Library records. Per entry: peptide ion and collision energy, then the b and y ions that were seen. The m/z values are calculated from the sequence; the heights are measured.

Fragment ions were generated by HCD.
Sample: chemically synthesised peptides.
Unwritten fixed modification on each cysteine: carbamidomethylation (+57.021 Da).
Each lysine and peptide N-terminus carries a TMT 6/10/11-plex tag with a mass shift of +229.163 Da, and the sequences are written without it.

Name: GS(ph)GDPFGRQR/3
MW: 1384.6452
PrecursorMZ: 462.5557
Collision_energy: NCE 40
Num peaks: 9
175.12 90 y1
258.65 20 y4++
287.19 20 b1
303.18 20 y2
332.19 30 y5++
380.71 999 y6++
516.30 30 y4
626.24 60 b4
663.37 30 y5

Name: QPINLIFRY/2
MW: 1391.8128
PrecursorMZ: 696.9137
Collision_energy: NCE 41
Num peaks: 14
182.08 40 y1
338.18 90 y2
358.23 999 b1
455.28 70 b2
485.25 90 y3
568.37 190 b3
598.33 70 y4
682.41 929 b4
711.42 80 y5
795.49 480 b5
825.46 150 y6
908.58 140 b6
938.55 60 y7
1035.60 749 y8

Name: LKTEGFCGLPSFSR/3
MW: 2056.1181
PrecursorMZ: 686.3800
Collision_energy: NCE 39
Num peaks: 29
175.12 979 y1
262.15 190 y2
297.16 150 y5++
343.25 470 b1
350.76 320 b2++
401.28 190 b3++
409.22 140 y3
465.80 679 b4++
494.32 470 b5++
496.25 180 y4
567.85 280 b6++
593.30 999 y5
647.87 330 b7++
676.38 969 b8++
700.51 60 b2
706.39 80 y6
732.92 380 b9++
763.41 250 y7
824.96 50 b11++
857.94 80 y13++
923.44 150 y8
942.01 130 b13++
987.62 30 b5
1070.51 30 y9
1127.53 190 y10
1134.69 30 b6
1256.57 30 y11
1351.74 20 b8
1357.62 40 y12

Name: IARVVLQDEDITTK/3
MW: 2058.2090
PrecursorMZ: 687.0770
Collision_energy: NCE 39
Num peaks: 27
285.70 200 b3++
335.23 50 b4++
343.25 110 b1
376.28 470 y1
384.77 130 b5++
414.29 50 b2
441.31 100 b6++
477.32 490 y2
505.34 170 b7++
562.85 719 b8++
570.39 30 b3
578.37 659 y3
627.37 130 b9++
684.89 999 b10++
691.46 300 y4
741.43 70 b11++
768.53 40 b5
791.95 40 b12++
806.48 120 y5
858.99 30 y13++
881.61 40 b6
935.52 110 y6
1009.67 20 b7
1050.55 50 y7
1124.70 40 b8
1178.61 10 y8
1368.77 60 b10